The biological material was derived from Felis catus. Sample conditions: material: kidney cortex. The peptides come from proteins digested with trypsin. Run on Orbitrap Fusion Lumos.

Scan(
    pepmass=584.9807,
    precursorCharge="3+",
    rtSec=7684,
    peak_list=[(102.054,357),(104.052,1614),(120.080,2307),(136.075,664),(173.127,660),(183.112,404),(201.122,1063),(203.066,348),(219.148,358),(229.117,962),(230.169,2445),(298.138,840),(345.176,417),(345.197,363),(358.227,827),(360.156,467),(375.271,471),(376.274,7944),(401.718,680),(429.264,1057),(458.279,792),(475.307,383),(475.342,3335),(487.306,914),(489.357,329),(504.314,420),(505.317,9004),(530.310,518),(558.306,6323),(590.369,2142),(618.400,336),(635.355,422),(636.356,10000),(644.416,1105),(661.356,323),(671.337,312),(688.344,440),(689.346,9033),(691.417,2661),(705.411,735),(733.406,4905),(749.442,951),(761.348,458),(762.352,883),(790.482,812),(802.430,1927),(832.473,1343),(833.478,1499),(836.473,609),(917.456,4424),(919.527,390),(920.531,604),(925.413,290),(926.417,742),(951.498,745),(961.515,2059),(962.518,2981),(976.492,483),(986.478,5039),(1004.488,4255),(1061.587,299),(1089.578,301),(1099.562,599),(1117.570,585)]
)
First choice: [TMT6plex]-QAEMLDSLMEK[TMT6plex], secure, 99%
Elemental formula: C69[13C]8H131N15[15N]2O24S2 | Mass error: -0.0 ppm | Matched intensity: 67% | Bond coverage: 10 of 10 | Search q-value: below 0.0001 | Source protein: Adenylate kinase 2, mitochondrial (AK2, A0ABI8AP21) | Precursor neutral mass: 1751.920 Da | Residues whose order the peaks leave open: none
Peak annotations: 102.05 (imm(E)) | 104.05 (imm(M)) | 173.13 (internal SL-CO) | 183.11 (internal SL-H2O) | 201.12 (internal SL) | 203.07 (internal DS) | 229.12 (internal LD) | 230.17 (whole tag) | 358.23 (b1+) | 360.16 (internal MLD) | 376.27 (y1+) | 429.26 (b2+) | 487.31 (y2-H2O+) | 505.32 (y2+) | 530.31 (a3+) | 558.31 (b3+) | 636.36 (y3+) | 661.36 (a4+) | 671.34 (b4-H2O+) | 689.35 (b4+) | 749.44 (y4+) | 802.43 (b5+) | 836.47 (y5+) | 917.46 (b6+) | 951.50 (y6+) | 976.49 (a7+) | 986.48 (b7-H2O+) | 1004.49 (b7+) | 1089.58 (a8+) | 1099.56 (b8-H2O+) | 1117.57 (b8+)
Further peaks fit a co-eluting peptide: [TMT6plex]-DLQFVEVTDVK[TMT6plex] (3+, m/z 584.34): 458.28 (b2+) | 475.34 (y2+) | 590.37 (y3+) | 691.42 (y4+) | 733.41 (b4+) | 790.48 (y5+) | 832.47 (b5+) | 919.53 (y6+) | 961.52 (b6+)